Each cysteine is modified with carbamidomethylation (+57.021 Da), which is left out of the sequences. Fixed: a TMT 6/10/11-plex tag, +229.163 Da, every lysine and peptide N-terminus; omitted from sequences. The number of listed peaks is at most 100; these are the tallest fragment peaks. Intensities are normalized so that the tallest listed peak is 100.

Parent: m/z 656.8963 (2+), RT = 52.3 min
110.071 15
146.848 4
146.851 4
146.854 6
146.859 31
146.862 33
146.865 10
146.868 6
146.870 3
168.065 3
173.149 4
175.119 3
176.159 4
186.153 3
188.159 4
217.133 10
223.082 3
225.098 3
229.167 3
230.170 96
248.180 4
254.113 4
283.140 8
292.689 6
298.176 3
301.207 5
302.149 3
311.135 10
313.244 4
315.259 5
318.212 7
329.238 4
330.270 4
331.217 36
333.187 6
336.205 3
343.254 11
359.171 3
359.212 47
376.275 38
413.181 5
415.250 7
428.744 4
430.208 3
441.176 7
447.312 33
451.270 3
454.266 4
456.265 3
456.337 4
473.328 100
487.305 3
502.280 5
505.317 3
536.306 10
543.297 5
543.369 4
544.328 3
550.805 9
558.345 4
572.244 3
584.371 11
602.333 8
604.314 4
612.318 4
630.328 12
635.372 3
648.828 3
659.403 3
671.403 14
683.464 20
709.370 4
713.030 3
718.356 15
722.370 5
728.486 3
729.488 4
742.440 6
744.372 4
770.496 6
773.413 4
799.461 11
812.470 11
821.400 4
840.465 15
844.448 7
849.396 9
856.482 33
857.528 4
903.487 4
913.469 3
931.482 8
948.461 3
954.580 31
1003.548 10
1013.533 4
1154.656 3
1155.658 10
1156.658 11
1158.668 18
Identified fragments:
473.328 → y(2)
230.170 → tag ion
359.212 → b(1)
376.275 → y(1)
331.217 → a(1)
954.580 → y(7)
683.464 → y(4)
840.465 → b(6)
630.328 → b(4)
812.470 → a(6)
602.333 → a(4)
770.496 → y(5)
543.297 → b(3)
612.318 → b(4)-H2O
857.528 → y(6)
709.370 → b(5)-H2O
298.176 → SPL internal
456.265 → b(2)
Possible sequences:
1. EPSSPLPK (99%)
Mods: only the fixed ones | Precursor mass error: -1.8 ppm | Intensity explained: 44% | Backbone bonds with an ion: 6 of 7 | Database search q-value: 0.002 | Neutral mass: 1311.778 Da

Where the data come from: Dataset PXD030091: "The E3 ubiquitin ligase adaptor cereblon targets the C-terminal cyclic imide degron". Species in the dataset: Homo sapiens and Bos taurus. The sample: strain: MM.1S; material: cells. Protease for the digest: trypsin. Acquired on Orbitrap Fusion Lumos with HCD.